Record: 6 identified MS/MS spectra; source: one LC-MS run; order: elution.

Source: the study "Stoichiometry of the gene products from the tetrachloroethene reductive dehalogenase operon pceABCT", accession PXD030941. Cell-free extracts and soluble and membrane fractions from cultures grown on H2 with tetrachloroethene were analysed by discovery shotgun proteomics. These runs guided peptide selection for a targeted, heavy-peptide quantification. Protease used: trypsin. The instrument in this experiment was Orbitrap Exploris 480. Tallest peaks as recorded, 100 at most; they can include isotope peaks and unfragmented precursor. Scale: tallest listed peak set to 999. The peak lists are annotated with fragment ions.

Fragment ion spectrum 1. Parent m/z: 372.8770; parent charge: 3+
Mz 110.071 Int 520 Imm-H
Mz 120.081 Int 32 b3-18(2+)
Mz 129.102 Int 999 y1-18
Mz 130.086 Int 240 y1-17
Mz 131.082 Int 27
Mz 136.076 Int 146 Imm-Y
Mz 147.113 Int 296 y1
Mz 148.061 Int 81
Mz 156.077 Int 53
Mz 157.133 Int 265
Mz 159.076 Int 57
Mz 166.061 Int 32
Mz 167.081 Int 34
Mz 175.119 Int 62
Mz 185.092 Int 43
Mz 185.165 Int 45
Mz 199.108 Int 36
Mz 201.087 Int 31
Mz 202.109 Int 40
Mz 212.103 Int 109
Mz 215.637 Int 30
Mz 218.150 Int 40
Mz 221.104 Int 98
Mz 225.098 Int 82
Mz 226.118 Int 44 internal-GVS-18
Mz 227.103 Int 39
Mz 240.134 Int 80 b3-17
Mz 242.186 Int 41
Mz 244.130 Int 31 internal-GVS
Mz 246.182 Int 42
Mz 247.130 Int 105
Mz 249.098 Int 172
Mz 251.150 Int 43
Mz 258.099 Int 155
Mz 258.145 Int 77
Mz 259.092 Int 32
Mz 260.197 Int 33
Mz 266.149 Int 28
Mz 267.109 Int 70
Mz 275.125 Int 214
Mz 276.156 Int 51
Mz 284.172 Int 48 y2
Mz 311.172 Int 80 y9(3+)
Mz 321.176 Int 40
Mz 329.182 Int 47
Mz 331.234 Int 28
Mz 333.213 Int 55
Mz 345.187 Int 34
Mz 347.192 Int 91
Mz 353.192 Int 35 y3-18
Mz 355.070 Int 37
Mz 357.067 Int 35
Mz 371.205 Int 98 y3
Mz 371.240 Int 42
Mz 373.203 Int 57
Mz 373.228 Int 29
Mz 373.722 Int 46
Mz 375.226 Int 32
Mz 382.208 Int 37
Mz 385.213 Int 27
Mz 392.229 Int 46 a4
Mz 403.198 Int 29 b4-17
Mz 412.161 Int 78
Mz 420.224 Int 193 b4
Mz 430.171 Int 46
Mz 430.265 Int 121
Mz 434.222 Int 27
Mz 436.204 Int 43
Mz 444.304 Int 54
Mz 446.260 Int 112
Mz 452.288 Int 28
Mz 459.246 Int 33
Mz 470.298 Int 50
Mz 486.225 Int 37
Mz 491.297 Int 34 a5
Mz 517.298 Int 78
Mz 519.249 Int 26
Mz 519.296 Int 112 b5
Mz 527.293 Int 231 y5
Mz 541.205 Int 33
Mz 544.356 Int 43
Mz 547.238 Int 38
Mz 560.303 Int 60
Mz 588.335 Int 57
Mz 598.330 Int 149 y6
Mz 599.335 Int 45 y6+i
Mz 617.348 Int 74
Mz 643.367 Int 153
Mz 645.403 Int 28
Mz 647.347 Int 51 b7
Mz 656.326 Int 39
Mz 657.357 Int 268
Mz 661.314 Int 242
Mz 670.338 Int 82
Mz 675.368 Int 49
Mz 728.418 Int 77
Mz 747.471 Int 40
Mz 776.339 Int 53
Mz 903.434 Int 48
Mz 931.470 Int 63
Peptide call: KGAYVAGVSHK, very high
Precursor error: +0.4 ppm
Explained intensity: 41%
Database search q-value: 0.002
Apparently also in the isolation window: VIKDPQDSSK/3 at m/z 372.87, with y3 321.176, y4 436.204, y6 661.314, y7 776.339

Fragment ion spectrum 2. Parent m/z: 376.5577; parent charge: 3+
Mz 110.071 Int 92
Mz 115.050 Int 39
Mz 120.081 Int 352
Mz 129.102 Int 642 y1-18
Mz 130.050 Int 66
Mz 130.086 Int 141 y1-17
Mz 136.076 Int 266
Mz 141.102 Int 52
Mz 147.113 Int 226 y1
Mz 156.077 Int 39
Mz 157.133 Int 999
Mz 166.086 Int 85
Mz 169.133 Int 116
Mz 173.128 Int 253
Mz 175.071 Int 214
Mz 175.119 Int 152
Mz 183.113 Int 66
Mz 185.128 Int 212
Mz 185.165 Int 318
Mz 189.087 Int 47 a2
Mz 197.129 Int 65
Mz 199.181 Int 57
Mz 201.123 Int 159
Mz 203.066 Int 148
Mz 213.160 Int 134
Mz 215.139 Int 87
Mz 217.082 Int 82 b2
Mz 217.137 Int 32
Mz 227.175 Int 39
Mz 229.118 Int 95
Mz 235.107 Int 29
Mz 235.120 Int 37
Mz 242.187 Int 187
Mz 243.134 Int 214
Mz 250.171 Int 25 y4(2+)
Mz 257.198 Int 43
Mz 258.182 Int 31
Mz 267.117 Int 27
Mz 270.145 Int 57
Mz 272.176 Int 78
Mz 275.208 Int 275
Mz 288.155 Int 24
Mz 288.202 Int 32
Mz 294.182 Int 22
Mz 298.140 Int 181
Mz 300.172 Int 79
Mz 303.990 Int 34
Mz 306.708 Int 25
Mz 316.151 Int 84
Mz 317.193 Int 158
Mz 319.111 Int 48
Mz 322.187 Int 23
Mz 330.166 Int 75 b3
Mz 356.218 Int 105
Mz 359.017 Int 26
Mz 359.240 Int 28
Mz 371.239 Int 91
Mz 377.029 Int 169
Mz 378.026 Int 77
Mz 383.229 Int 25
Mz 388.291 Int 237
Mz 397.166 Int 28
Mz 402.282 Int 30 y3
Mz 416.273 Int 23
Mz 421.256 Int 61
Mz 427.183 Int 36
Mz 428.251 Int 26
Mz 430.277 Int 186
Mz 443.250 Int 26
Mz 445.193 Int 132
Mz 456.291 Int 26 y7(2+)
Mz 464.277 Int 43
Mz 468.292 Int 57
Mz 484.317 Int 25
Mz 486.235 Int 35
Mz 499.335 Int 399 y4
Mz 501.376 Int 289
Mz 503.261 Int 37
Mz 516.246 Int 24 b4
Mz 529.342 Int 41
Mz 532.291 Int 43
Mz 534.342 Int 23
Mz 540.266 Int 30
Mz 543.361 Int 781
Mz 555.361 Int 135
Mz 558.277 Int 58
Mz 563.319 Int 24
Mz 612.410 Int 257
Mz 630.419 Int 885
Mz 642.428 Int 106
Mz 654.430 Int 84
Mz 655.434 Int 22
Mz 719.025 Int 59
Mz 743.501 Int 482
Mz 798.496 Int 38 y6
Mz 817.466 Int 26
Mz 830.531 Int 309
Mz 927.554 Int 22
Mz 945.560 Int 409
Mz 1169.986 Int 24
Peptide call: SEIWIPVRK, high
Precursor error: +1.2 ppm
Explained intensity: 13%
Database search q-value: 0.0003

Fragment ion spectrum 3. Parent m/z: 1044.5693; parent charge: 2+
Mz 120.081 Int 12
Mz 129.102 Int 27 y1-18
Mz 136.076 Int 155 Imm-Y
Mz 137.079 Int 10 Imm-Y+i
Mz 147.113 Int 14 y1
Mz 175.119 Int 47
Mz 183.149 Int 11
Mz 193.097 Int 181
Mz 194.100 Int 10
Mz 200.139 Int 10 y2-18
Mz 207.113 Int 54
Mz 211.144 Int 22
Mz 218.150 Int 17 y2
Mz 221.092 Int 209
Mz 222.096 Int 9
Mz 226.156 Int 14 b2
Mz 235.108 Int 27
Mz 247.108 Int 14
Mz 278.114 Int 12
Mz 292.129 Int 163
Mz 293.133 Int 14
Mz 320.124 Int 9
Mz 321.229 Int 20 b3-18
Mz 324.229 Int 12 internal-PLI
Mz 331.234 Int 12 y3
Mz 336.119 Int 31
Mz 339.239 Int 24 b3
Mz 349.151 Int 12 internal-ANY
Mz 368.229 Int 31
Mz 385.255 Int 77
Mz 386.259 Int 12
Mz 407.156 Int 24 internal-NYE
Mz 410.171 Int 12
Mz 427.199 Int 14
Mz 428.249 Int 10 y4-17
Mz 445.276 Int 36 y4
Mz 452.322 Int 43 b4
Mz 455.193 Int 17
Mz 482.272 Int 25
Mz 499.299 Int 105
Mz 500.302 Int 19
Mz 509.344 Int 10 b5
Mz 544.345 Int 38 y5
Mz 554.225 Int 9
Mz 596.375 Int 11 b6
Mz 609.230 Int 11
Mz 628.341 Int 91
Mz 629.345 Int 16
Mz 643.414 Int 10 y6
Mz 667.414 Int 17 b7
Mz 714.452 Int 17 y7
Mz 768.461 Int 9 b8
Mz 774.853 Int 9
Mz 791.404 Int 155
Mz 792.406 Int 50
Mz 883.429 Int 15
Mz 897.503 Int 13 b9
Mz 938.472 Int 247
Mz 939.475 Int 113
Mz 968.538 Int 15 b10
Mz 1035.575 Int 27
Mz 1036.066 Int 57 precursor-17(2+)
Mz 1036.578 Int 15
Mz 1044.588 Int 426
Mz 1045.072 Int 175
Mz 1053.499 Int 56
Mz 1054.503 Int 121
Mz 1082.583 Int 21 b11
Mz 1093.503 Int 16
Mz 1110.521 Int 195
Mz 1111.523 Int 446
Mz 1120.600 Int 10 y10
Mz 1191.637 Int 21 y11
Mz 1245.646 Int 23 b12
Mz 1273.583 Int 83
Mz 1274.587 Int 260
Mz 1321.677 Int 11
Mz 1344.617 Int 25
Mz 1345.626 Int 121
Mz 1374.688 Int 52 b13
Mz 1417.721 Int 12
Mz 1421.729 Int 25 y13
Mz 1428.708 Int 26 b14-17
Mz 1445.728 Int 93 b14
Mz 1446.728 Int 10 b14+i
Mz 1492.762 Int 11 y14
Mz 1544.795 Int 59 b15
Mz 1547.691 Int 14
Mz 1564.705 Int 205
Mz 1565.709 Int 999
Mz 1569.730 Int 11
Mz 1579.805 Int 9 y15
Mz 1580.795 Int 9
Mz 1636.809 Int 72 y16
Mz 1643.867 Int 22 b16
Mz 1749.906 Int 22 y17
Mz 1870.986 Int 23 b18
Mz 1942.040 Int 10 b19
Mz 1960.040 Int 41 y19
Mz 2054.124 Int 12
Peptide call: KPLIGSATEANYEAVVNLAK, very high
Precursor error: -1.1 ppm
Explained intensity: 19%
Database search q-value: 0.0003

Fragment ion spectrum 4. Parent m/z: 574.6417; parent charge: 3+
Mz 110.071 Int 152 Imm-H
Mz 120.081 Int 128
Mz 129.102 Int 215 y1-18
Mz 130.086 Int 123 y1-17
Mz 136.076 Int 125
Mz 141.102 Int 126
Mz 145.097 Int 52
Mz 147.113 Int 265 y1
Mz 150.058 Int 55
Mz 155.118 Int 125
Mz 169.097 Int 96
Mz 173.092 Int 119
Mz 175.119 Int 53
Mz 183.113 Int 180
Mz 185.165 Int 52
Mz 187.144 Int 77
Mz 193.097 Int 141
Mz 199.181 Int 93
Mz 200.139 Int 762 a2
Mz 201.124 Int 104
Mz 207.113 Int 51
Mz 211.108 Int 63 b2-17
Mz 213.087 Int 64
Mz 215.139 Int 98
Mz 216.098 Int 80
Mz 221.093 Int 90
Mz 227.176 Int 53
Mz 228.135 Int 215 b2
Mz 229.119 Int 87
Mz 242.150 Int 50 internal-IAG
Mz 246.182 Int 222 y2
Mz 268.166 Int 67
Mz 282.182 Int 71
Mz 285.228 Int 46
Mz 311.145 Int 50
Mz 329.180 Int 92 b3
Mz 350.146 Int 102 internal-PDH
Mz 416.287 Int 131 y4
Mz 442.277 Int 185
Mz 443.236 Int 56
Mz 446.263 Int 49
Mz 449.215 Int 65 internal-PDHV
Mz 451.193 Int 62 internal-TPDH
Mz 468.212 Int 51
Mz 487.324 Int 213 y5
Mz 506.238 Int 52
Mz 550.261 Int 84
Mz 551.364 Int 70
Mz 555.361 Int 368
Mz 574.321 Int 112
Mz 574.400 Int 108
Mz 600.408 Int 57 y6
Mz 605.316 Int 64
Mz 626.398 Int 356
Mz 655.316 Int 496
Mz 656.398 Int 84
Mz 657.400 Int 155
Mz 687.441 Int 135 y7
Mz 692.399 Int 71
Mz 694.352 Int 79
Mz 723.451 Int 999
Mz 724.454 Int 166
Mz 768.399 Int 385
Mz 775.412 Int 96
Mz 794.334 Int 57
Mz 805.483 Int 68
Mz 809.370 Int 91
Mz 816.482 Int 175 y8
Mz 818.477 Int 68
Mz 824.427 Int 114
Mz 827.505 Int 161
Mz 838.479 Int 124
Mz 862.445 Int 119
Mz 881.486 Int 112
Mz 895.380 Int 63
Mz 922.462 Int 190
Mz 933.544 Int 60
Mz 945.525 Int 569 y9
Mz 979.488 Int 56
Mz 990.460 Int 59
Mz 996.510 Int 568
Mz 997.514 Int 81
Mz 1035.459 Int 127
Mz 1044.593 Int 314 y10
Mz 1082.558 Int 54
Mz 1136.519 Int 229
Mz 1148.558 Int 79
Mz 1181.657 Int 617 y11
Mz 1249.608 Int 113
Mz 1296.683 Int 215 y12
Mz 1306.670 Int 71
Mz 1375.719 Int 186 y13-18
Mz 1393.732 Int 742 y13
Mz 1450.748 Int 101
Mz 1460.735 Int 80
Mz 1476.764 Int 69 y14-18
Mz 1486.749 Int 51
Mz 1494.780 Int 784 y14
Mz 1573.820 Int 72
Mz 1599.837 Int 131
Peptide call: NLTPDHVEESIAGIVK, very high
Precursor error: +2.1 ppm
Explained intensity: 41%
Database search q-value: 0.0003

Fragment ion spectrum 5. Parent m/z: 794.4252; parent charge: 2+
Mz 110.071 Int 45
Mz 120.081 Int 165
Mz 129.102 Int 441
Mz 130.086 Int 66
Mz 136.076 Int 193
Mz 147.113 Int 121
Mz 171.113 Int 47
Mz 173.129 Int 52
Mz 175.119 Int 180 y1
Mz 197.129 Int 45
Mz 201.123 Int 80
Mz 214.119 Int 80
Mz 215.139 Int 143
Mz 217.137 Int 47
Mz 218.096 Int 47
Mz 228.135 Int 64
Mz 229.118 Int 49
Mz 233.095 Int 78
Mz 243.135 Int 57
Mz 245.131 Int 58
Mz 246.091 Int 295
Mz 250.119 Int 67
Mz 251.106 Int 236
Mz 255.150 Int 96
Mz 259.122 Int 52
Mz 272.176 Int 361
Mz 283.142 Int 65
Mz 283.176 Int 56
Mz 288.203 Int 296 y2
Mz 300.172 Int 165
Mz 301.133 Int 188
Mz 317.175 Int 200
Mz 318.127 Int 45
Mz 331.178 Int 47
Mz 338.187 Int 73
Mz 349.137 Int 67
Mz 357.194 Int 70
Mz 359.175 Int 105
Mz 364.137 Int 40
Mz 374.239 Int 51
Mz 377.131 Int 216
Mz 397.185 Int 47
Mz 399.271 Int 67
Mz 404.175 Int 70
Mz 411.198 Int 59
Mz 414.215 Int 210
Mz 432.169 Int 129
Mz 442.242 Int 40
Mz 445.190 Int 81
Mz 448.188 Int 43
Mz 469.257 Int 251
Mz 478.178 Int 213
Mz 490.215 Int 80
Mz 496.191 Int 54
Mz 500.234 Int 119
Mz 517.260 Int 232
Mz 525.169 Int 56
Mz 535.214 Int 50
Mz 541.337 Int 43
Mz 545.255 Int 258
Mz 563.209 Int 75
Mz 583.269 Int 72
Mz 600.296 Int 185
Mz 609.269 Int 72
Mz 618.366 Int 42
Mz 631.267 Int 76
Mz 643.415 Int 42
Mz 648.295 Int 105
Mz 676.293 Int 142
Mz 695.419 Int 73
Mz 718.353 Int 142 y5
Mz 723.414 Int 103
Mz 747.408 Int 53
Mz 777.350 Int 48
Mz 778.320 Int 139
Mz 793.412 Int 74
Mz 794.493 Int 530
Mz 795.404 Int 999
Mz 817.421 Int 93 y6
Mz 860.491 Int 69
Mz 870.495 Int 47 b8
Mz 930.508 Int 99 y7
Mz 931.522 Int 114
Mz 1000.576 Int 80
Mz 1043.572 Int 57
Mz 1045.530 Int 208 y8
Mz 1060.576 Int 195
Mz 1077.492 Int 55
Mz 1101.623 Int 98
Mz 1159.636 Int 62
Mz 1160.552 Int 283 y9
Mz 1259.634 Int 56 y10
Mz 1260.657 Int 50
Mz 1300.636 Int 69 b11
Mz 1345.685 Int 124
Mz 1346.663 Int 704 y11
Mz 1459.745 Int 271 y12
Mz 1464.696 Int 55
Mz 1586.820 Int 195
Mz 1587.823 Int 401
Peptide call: KLSVDDLVWEDIR, very high
Precursor error: +3.4 ppm
Explained intensity: 18%
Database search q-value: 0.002

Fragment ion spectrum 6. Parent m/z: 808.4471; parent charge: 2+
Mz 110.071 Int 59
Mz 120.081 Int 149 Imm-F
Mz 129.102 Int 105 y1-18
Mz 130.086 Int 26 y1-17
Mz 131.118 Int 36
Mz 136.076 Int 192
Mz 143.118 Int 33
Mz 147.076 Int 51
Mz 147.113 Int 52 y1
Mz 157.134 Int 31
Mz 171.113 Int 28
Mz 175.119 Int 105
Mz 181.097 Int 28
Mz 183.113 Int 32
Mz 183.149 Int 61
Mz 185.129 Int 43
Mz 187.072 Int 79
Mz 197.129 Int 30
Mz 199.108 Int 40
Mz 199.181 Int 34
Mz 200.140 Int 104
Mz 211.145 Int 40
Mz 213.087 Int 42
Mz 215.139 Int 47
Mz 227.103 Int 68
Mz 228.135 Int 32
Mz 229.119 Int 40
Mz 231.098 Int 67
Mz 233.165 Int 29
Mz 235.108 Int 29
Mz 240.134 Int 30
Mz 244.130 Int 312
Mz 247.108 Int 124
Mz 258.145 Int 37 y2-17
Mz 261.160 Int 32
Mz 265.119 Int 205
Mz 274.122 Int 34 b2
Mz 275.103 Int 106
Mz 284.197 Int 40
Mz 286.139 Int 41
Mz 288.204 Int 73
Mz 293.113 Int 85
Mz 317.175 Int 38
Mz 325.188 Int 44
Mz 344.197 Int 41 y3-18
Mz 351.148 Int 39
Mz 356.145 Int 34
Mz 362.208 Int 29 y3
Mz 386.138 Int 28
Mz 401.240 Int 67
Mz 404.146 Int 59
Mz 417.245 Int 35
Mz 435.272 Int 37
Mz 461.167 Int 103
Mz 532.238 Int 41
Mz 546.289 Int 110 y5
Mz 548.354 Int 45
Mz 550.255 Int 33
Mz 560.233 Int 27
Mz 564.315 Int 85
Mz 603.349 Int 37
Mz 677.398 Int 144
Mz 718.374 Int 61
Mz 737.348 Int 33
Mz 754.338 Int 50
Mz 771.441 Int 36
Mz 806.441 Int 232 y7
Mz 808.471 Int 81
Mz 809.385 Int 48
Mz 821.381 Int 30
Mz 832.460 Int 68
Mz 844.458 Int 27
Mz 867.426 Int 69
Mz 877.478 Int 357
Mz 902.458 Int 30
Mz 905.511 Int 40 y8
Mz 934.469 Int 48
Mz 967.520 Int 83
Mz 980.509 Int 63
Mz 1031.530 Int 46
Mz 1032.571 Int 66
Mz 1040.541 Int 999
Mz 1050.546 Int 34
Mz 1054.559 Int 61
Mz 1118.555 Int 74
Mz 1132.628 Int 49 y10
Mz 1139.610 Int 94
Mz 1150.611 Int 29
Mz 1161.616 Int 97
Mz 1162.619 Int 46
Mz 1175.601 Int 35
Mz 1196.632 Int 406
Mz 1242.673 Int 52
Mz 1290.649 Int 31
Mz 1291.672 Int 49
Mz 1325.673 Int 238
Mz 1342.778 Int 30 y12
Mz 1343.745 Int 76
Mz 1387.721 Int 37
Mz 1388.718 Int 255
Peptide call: LC[Carbamidomethyl]PINLVFLPSSQK, high
Precursor error: -0.4 ppm
Explained intensity: 12%
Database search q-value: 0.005
Apparently also in the isolation window: EYEGVYAEIFELR/2 at m/z 809.40, with y1 175.119, y2 288.204, b2 293.113, y3 417.245, y4 564.315, y5 677.398, y7 877.478, y8 1040.541, y9 1139.610, y10 1196.632, y11 1325.673